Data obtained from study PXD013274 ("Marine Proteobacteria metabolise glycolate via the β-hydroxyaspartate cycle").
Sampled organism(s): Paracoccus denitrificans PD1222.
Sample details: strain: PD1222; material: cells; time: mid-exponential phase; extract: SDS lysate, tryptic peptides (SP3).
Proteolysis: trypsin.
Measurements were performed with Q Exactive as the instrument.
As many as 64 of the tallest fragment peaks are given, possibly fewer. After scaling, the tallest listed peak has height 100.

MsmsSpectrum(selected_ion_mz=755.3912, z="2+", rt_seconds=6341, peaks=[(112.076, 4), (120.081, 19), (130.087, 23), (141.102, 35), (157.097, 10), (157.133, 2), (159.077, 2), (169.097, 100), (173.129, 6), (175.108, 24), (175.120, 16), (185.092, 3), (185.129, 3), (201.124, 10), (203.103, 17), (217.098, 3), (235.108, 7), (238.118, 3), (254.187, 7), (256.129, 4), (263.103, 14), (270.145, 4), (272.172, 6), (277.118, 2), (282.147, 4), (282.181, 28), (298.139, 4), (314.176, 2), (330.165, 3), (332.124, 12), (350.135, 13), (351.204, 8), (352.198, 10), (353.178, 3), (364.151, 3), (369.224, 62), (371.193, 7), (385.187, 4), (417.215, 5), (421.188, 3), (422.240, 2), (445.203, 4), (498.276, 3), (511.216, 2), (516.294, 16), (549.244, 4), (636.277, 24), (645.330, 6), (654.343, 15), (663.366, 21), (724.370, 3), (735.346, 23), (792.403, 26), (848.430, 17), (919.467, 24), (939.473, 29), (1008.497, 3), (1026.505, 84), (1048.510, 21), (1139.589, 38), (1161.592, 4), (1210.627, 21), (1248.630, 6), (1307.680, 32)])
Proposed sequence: TTPAISFEFFPPR [near certain, 99%]
Modifications: none | Share of listed intensity explained: 72% | From protein: Methylenetetrahydrofolate reductase (Pden_2319, A1B4G6) | Measured neutral mass: 1508.768 Da | Order not shown by the fragments: none
Assigned peaks: 175.120 -> y1; 272.172 -> y2; 369.224 -> y3; 516.294 -> y4; 663.366 -> y5; 792.403 -> y6; 939.473 -> y7; 1026.505 -> y8; 1139.589 -> y9; 1210.627 -> y10; 1307.680 -> y11; 654.343 -> y11(2+); 203.103 -> b2; 371.193 -> b4; 352.198 -> y3-NH3; 1008.497 -> y8-H2O; 185.092 -> b2-H2O; 282.147 -> b3-H2O; 353.178 -> b4-H2O; 175.108 -> a2; 141.102 -> PA-CO internal; 157.133 -> AI-CO internal; 169.097 -> PA internal; 173.129 -> IS-CO internal; 185.129 -> AI internal; 201.124 -> IS internal; 217.098 -> SF-H2O internal; 235.108 -> SF internal; 270.145 -> TPA internal; 277.118 -> FE internal; 282.181 -> PAI internal; 364.151 -> SFE internal; 511.216 -> SFEF internal; 120.081 -> imm(F)
Probably mixed in: FDSLEALVSQMDR (2+), giving 263.103 -> b2; 350.135 -> b3; 421.188 -> y3; 549.244 -> y4; 636.277 -> y5; 735.346 -> y6; 848.430 -> y7; 919.467 -> y8; 1048.510 -> y9; 1161.592 -> y10; 1248.630 -> y11